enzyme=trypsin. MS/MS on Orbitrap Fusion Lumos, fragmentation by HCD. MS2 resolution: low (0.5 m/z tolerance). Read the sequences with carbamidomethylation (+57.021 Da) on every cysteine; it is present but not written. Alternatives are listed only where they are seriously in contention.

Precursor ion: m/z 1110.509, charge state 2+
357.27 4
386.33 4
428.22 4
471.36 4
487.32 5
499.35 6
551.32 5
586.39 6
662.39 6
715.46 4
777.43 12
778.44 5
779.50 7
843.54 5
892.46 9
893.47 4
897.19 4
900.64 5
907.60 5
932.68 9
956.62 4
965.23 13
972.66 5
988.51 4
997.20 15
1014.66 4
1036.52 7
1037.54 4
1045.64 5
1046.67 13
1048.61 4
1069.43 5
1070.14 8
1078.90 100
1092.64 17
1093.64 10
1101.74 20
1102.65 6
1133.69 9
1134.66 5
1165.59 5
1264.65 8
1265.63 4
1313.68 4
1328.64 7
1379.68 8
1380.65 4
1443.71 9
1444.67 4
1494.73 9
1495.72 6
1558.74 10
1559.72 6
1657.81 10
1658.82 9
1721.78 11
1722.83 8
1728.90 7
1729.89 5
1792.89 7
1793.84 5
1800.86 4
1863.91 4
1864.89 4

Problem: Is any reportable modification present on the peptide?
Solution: Yes, namely oxidation on M16.

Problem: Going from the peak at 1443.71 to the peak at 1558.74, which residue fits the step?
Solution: Gap: 115.03 | Match: aspartate (D) | Residue mass: 115.03

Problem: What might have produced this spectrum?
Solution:
1) KVEAAYDDYEEKEVTM[Oxidation]AGR (99%)

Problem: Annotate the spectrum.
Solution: 357.27 b3, 428.22 b4, 471.36 a5, 499.35 b5, 551.32 y5, 662.39 b6, 777.43 b7, 778.44 b7+i, 779.50 y7, 892.46 b8, 893.47 b8+i, 897.19 y15^2, 907.60 y8, 932.68 y16^2, 997.20 y17^2, 1036.52 y9, 1046.67 y18^2, 1101.74 p-18^2, 1165.59 y10, 1313.68 b11, 1328.64 y11, 1443.71 y12, 1444.67 y12+i, 1558.74 y13, 1559.72 y13+i, 1721.78 y14, 1722.83 y14+i, 1792.89 y15, 1793.84 y15+i, 1863.91 y16, 1864.89 y16+i

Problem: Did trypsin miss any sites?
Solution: 2, namely after K1 and K12.

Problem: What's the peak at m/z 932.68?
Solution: m/z: 932.68 | Ion: y16^2 | Description: the last 16 residues (AAYDDYEEKEVTMAGR), charge 2+

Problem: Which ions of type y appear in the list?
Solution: y5, y7, y8, y9, y10, y11, y12, y13, y14, y15, y16, y17 and y18.